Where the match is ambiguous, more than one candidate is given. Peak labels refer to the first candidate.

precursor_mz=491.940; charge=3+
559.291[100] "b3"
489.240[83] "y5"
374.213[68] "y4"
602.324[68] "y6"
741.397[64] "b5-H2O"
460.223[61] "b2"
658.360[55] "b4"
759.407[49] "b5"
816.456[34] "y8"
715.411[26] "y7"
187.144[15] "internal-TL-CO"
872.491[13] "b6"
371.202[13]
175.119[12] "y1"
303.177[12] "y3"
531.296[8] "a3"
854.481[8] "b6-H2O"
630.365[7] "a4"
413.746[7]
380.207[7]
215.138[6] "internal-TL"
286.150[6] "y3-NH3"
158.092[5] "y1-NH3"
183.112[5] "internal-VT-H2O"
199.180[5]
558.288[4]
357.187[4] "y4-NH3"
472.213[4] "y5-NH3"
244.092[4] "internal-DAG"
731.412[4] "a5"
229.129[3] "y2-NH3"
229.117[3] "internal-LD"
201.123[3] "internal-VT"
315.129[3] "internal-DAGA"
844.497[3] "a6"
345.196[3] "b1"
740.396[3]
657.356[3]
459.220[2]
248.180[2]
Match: [TMT6plex]-DDVVTLLDAGAR
Estimated confidence: 0.99
Other contenders: -
Modified residues: a TMT 6/10/11-plex tag on the N-terminus; Formula: C60[13C]4H109N16[15N]O22; Calculated mass: 1472.8038 Da; Share of listed intensity explained: 94%; Bonds covered: 10 of 11; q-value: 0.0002; Source protein: Histidine biosynthesis trifunctional protein (CTHT_0060690, G0SF38); Residues: 73-84; Observed mass: 1472.798 Da

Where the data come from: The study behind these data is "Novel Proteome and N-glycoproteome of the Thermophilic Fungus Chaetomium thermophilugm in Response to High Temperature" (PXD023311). Organism of origin: Thermochaetoides thermophila. Sample details: strain: CGMCC 3.17990; material: mycelium; medium: CCM medium; time: 3 days growth; temperature: 30, 50 and 55 °C mixed in one TMT set; fraction: 10. Enzyme used for proteolysis: trypsin. Mass spectrometer: Q Exactive Plus. Fragmentation method: HCD.